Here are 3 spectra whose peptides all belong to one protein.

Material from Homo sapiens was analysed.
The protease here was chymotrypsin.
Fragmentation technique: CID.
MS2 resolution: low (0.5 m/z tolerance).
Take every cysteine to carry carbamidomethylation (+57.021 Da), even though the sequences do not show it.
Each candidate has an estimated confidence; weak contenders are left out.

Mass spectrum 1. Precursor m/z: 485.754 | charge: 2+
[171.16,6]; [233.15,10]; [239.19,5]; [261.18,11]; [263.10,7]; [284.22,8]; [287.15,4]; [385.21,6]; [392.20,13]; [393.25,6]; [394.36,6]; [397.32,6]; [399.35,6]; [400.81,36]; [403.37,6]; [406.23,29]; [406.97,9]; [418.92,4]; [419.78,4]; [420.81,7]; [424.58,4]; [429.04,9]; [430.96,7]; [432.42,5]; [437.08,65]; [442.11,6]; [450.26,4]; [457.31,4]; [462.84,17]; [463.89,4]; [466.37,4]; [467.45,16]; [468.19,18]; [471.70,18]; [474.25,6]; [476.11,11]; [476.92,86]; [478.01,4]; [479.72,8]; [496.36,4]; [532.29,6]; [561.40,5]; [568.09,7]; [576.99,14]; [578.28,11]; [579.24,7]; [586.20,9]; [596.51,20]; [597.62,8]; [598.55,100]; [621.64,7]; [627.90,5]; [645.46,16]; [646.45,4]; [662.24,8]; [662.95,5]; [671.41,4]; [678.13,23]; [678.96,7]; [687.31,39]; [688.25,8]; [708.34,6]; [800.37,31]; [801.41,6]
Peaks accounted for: 476.92 precursor-H2O 2+, 687.31 y6, 400.81 y7 2+, 800.37 y7, 586.20 y5, 284.22 b3, 688.25 y6 isotope, 263.10 y2, 171.16 b2, 385.21 b4, 708.34 b7, 801.41 y7 isotope, 496.36 b5-H2O
Best hit: GLLTEHGPF
Confidence: 99%

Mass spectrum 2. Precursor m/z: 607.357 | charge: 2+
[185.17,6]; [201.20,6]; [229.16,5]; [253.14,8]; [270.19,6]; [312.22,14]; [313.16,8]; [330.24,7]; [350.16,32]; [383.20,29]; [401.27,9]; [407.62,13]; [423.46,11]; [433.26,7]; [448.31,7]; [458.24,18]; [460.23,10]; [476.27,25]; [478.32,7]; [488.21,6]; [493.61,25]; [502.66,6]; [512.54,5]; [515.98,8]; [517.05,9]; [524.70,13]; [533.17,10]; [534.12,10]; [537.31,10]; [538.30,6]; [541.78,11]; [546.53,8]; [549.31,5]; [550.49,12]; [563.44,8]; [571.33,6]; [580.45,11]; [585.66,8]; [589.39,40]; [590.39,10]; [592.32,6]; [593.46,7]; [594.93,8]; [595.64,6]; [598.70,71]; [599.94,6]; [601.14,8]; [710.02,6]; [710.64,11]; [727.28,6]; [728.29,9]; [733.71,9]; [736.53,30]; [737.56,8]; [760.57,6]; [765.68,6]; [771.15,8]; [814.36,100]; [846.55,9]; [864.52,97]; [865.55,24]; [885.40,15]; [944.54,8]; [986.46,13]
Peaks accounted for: 864.52 b8, 598.70 precursor-H2O 2+, 350.16 y3, 736.53 b7, 865.55 b8 isotope, 460.23 y4-H2O, 537.31 b5, 846.55 b8-H2O, 944.54 y9, 737.56 b7 isotope, 478.32 y4, 270.19 b2
Best hit: RLPGLAKQPSF
Confidence: 99%

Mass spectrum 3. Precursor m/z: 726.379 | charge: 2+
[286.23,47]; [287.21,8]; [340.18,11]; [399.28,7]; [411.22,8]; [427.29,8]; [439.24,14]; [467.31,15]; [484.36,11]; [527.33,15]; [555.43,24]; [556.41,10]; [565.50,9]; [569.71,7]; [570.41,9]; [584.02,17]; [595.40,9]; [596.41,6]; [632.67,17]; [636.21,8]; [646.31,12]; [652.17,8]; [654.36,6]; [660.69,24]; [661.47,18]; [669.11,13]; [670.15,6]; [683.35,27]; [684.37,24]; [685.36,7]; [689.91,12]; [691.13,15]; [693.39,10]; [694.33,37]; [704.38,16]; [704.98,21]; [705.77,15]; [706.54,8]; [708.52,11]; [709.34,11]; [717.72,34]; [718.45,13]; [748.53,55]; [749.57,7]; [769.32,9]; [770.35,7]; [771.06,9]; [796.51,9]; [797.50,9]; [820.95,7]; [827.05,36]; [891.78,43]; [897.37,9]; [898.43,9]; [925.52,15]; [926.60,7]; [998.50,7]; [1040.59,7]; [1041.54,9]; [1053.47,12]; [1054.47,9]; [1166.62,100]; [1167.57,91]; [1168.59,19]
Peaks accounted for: 1166.62 b10, 1167.57 b10 isotope, 286.23 y3, 717.72 precursor-H2O 2+, 683.35 y6, 555.43 y5, 584.02 b10 2+, 925.52 y8, 691.13 y12 2+, 527.33 b5, 1053.47 b9, 556.41 y5 isotope, 1054.47 b9 isotope, 796.51 y7, 769.32 b7, 897.37 b8, 926.60 y8 isotope, 399.28 y4, 1040.59 y9
Best hit: APDQDEIQRLPGL
Confidence: 99%

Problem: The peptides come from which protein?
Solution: Lysosomal protective protein (CTSA, P10619).

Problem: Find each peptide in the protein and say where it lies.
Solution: APDQDEIQRLPGL (29-41), RLPGLAKQPSF (37-47), GLLTEHGPF (93-101).

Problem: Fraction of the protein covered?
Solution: The sequence coverage is 28 of 480 residues, equal to 6%.